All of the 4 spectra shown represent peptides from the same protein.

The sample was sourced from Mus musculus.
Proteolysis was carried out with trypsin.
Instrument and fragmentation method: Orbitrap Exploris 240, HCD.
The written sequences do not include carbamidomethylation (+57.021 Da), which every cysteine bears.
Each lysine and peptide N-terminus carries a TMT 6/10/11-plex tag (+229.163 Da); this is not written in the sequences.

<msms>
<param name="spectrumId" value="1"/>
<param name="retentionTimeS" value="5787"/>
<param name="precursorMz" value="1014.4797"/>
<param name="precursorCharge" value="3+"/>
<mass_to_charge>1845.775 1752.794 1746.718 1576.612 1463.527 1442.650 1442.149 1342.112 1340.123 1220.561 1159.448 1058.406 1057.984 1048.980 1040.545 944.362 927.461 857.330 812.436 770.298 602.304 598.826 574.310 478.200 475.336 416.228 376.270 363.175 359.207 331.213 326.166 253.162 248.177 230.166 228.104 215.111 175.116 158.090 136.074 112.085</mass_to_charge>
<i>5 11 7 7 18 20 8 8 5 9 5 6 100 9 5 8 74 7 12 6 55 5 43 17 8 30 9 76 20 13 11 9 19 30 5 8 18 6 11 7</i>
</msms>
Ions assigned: [(175.116, "y1 +R"), (363.175, "y3 +MG"), (478.200, "y4 +D"), (770.298, "y6 +YE"), (857.330, "y7 +S"), (944.362, "y8 +S"), (1058.406, "y9 +N"), (1159.448, "y10 +T"), (1463.527, "y13 +GSC"), (1576.612, "y14 +I"), (1746.718, "y16 +GL"), (1845.775, "y17 +V"), (1057.984, "y19^2 +IR"), (1220.561, "y22^2 +PLD"), (1342.112, "y24^2 +GW"), (359.207, "b1 +E"), (416.228, "b2 +G"), (602.304, "b3 +W"), (812.436, "b5 +PL"), (927.461, "b6 +D"), (1040.545, "b7 +I"), (598.826, "b8^2 +R"), (1340.123, "b22^2"), (158.090, "y1-NH3"), (215.111, "y2-NH3"), (1048.980, "y19-H2O^2"), (331.213, "a1"), (574.310, "a3"), (326.166, "internal PLD"), (112.085, "R-NH3 immonium"), (136.074, "Y immonium"), (230.166, "tag ion")]
Likeliest peptide: EGWPLDIRVGLIGSCTNSSYEDMGR [0.99]

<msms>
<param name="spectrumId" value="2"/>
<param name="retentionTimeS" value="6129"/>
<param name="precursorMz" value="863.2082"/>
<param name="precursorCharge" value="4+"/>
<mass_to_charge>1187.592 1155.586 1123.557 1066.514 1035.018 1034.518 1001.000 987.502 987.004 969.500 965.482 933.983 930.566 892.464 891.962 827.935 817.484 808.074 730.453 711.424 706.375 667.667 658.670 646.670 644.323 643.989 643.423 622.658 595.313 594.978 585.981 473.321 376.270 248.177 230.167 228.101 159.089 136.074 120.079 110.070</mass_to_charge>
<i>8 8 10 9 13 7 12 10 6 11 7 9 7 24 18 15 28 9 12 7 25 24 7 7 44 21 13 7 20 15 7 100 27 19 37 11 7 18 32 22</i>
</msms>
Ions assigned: [(376.270, "y1 +K"), (473.321, "y2 +P"), (643.423, "y4 +GL"), (730.453, "y5 +S"), (817.484, "y6 +S"), (930.566, "y7 +I"), (933.983, "y15^2"), (711.424, "b4"), (706.375, "b10^2"), (827.935, "b13^2 +ATA"), (891.962, "b14^2 +Q"), (594.978, "b14^3"), (965.482, "b15^2 +M(ox)"), (643.989, "b15^3"), (1001.000, "b16^2 +A"), (667.667, "b16^3"), (1066.514, "b17^2 +M"), (120.079, "F immonium"), (230.167, "tag ion"), (595.313, "b14^3 iso1"), (644.323, "b15^3 iso1"), (892.464, "b14^2 iso1")]
Likeliest peptide: LRPDRVAMQDATAQM(ox)AMLQFISSGLPK [0.98]

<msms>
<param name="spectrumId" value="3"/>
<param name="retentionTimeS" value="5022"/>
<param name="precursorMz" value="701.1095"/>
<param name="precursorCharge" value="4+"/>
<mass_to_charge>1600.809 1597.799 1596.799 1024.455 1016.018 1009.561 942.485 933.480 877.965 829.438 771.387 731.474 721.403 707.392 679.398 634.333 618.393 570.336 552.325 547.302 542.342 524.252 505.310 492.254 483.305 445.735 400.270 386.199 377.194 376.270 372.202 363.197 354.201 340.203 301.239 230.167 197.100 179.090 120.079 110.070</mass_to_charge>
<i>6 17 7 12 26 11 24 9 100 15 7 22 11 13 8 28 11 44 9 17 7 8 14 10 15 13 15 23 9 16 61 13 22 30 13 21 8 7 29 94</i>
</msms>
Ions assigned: [(376.270, "y1 +K"), (505.310, "y2 +E"), (618.393, "y3 +L"), (731.474, "y4 +L"), (1009.561, "y6 +YD"), (721.403, "y9^2 +YIR"), (829.438, "y11^2 +SE"), (877.965, "y12^2 +P"), (942.485, "y13^2 +E"), (1016.018, "y14^2 +F"), (400.270, "b2 +VA"), (547.302, "b3 +M(ox)"), (634.333, "b4 +S"), (771.387, "b5 +H"), (386.199, "b5^2"), (524.252, "b7^2 +FE"), (933.480, "y13-H2O^2"), (483.305, "b3-CH4SO"), (570.336, "b4-CH4SO"), (707.392, "b5-CH4SO"), (377.194, "b5-H2O^2"), (301.239, "a1"), (110.070, "H immonium"), (120.079, "F immonium"), (230.167, "tag ion")]
Likeliest peptide: VAM(ox)SHFEPSEYIRYDLLEK [0.99]

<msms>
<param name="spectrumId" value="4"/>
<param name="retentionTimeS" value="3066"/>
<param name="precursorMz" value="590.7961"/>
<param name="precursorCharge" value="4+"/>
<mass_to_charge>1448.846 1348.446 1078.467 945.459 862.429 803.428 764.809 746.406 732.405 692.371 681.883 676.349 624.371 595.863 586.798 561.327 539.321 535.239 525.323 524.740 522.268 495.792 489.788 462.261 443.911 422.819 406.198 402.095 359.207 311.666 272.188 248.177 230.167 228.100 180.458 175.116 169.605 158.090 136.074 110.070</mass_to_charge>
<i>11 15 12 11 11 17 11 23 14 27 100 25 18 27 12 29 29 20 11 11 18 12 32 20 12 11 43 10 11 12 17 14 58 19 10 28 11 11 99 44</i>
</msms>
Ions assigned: [(175.116, "y1 +R"), (406.198, "y4 +GSS"), (535.239, "y5 +E"), (489.788, "b6^2"), (539.321, "b7^2 +V"), (595.863, "b8^2 +I"), (624.371, "b9^2 +G"), (681.883, "b10^2 +D"), (746.406, "b11^2 +E"), (803.428, "b12^2 +N"), (158.090, "y1-NH3"), (110.070, "H immonium"), (136.074, "Y immonium"), (230.167, "tag ion")]
Likeliest peptide: HGIRWVVIGDENYGEGSSR [0.99]

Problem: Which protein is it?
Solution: Aconitate hydratase, mitochondrial (Aco2, Q99KI0).

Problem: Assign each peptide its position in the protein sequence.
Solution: VAMSHFEPSEYIRYDLLEK (32-50), LRPDRVAMQDATAQMAMLQFISSGLPK (91-117), EGWPLDIRVGLIGSCTNSSYEDMGR (371-395), HGIRWVVIGDENYGEGSSR (653-671).

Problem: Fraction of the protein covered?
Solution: 12% (90 of 780 residues).